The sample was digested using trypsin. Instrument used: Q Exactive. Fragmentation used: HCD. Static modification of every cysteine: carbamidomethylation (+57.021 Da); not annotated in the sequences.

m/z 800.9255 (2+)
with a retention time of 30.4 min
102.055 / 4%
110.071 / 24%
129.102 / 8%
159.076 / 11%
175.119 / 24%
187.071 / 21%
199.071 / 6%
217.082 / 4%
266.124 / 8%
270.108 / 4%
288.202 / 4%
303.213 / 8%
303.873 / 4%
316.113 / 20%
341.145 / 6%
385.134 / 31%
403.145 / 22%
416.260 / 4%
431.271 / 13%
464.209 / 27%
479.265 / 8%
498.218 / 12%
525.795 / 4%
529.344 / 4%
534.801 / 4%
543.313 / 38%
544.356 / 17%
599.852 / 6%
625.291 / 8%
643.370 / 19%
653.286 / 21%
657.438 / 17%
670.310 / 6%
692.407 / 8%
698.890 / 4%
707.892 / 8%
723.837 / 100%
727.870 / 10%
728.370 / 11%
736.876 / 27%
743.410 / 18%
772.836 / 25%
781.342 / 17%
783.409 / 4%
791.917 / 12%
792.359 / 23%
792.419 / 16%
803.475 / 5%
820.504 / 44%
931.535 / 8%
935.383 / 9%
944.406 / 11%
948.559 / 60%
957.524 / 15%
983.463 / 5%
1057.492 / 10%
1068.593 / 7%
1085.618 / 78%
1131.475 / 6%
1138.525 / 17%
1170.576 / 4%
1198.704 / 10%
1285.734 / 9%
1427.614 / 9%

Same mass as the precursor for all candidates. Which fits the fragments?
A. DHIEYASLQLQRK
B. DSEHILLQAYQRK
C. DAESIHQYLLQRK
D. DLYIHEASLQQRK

C, sequence DAESIHQYLLQRK.

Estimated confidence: 0.99
Fragment annotation:
y8 1085.618
y7 948.559
y6 820.504
y8^2 543.313
b4-H2O 385.134
imm. H 110.071
b4 403.145
b2 187.071
b6 653.286
b3 316.113
y10^2 643.370
y12^2 743.410
y4 544.356
b7 781.342
y5 657.438
p-H2O^2 M+1 792.419
y3 431.271
b5-H2O 498.218
p-H2O^2 791.917
b12^2 M+1 728.370
b8 944.406
a2 159.076
b12^2 727.870
b9 1057.492
y9 1198.704
y10 1285.734
a6 625.291
int(HQ) 266.124
y7-NH3 931.535
y2 303.213
y11^2 707.892
y1-H2O 129.102
y8-NH3 1068.593
y9^2 599.852
int(ES-H2O) 199.071
y6-NH3 803.475
b10 1170.576
int(ES) 217.082
imm. E 102.055
y8-NH3^2 534.801
y11-H2O^2 698.890